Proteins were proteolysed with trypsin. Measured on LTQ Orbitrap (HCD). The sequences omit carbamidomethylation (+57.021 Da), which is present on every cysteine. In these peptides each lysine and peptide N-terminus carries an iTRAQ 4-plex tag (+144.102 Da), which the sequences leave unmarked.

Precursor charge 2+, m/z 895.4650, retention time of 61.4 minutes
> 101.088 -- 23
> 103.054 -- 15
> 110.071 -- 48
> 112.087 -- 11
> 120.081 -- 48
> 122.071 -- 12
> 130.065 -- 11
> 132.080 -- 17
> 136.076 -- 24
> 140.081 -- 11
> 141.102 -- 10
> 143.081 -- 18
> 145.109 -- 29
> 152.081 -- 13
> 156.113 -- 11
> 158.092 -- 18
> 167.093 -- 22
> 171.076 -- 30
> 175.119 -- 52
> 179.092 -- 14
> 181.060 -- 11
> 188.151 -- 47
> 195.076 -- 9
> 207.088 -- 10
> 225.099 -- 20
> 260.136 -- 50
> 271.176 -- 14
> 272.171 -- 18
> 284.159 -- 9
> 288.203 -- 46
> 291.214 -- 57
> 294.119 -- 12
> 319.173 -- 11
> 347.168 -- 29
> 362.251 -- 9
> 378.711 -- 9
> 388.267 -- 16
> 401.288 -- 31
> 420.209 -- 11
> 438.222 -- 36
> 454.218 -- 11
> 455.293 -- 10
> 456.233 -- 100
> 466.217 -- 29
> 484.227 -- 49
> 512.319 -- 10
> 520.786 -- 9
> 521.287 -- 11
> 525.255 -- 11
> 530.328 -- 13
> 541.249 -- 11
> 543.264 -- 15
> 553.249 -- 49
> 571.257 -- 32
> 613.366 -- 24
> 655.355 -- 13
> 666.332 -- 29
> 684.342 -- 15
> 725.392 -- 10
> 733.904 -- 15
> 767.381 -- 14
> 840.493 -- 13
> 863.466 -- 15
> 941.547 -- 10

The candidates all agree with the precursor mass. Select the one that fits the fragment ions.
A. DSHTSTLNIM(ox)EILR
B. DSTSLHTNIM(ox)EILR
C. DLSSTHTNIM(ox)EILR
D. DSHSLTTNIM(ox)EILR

Selected: D, DSHSLTTNIM(ox)EILR.

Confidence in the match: confident
Interpreted peaks: 110.071 is immonium H | 112.087 is immonium R-NH3 | 145.109 is whole tag | 158.092 is y1-NH3 | 175.119 is y1 | 207.088 is internal SH-H2O | 225.099 is internal SH | 260.136 is b1 | 271.176 is y2-NH3 | 288.203 is y2 | 319.173 is a2 | 347.168 is b2 | 401.288 is y3 | 456.233 is a3 | 466.217 is b3-H2O | 484.227 is b3 | 512.319 is y4-H2O | 530.328 is y4 | 543.264 is a4 | 553.249 is b4-H2O | 571.257 is b4 | 613.366 is y5-CH4SO | 666.332 is b5-H2O | 684.342 is b5 | 767.381 is b6-H2O | 840.493 is y7-CH4SO | 863.466 is parent-CH4SO++ | 941.547 is y8-CH4SO